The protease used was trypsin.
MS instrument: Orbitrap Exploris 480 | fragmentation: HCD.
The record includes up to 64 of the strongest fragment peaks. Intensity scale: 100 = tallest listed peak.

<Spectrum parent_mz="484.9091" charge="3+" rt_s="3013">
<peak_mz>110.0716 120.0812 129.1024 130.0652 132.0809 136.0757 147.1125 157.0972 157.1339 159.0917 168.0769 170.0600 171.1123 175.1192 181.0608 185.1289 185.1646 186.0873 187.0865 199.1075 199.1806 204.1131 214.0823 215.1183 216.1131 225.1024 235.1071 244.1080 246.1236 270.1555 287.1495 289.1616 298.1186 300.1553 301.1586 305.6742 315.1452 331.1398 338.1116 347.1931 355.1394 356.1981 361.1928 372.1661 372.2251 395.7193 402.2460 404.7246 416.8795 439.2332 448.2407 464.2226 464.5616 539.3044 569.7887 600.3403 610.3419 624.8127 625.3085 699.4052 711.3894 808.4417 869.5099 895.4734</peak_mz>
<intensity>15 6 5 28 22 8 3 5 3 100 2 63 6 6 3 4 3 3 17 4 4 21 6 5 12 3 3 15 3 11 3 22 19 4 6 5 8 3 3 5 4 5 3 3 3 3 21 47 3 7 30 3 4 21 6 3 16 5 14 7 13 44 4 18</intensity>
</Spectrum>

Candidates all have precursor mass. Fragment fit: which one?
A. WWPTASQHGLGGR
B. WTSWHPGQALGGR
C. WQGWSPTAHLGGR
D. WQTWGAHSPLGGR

Best fit: C
Matched ions (b and y): 3 for A, 3 for B, 16 for C and 5 for D.

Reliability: very strong
Annotation: immonium H = 110.07; immonium W = 159.09; internal-LG = 171.11; y1 = 175.12; internal-QG = 186.09; internal-PT = 199.11; internal-GW-CO = 216.11; internal-GW = 244.11; y5++ = 270.16; a2 = 287.15; y3 = 289.16; b2-NH3 = 298.12; y6++ = 305.67; b2 = 315.15; internal-GWS = 331.14; y7-H2O++ = 347.19; b3-NH3 = 355.14; y7++ = 356.20; b3 = 372.17; y8-H2O++ = 395.72; y4 = 402.25; y8++ = 404.72; y9-H2O++ = 439.23; y9++ = 448.24; y5 = 539.30; y11++ = 569.79; y6 = 610.34; y12-H2O++ = 624.81; y12-NH3++ = 625.31; y7 = 711.39; y8 = 808.44; y9 = 895.47